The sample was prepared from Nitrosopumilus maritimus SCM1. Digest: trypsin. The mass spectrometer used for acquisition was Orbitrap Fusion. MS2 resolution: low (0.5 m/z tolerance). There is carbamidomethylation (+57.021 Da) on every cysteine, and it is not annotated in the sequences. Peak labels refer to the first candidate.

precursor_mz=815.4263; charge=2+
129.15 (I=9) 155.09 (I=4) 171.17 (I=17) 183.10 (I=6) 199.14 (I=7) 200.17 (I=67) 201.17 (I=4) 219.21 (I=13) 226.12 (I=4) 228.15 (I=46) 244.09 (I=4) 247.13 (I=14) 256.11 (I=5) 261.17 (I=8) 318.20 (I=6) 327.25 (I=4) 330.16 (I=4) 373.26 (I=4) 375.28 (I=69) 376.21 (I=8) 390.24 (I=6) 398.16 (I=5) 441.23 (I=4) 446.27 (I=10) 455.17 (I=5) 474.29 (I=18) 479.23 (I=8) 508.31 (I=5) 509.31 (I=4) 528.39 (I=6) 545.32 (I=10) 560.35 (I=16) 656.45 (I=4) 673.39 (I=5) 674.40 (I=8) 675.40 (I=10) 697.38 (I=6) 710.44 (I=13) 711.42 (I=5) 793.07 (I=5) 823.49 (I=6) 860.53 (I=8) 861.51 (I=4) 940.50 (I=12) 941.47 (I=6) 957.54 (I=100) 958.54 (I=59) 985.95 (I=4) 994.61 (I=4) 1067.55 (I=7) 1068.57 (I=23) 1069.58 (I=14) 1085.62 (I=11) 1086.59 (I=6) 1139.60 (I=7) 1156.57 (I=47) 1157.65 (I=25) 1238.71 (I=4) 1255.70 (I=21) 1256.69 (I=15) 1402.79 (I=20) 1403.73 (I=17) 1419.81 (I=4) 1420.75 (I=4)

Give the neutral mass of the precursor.
Result 1628.838 Da; calc: (m/z − 1.00728) × 2.

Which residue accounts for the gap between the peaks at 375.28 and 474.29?
The spacing of 99.01 matches valine (V), whose residue mass is 99.07.

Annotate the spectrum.
y1-H2O at 129.15 | a2 at 200.17 | b2 at 228.15 | y2-NH3 at 244.09 | y2 at 261.17 | y3-NH3 at 373.26 | b3 at 375.28 | b3 13C at 376.21 | y3 at 390.24 | a4 at 446.27 | b4 at 474.29 | y8 2+ at 479.23 | b5-NH3 at 528.39 | b5 at 545.32 | y5 at 560.35 | b6 at 673.39 | y6 at 674.40 | y7 at 860.53 | y7 13C at 861.51 | y8-NH3 at 940.50 | y8-NH3 13C at 941.47 | y8 at 957.54 | y8 13C at 958.54 | y9-H2O at 1067.55 | y9-NH3 at 1068.57 | y9-NH3 13C at 1069.58 | y9 at 1085.62 | y9 13C at 1086.59 | y10-NH3 at 1139.60 | y10 at 1156.57 | y10 13C at 1157.65 | y11-NH3 at 1238.71 | y11 at 1255.70 | y11 13C at 1256.69 | y12 at 1402.79 | y12 13C at 1403.73

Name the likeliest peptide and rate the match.
NIFVAQPWNGLENK
Reliability: firm

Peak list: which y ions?
y2, y3, y5, y6, y7, y8, y9, y10, y11 and y12.

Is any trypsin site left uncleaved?
No.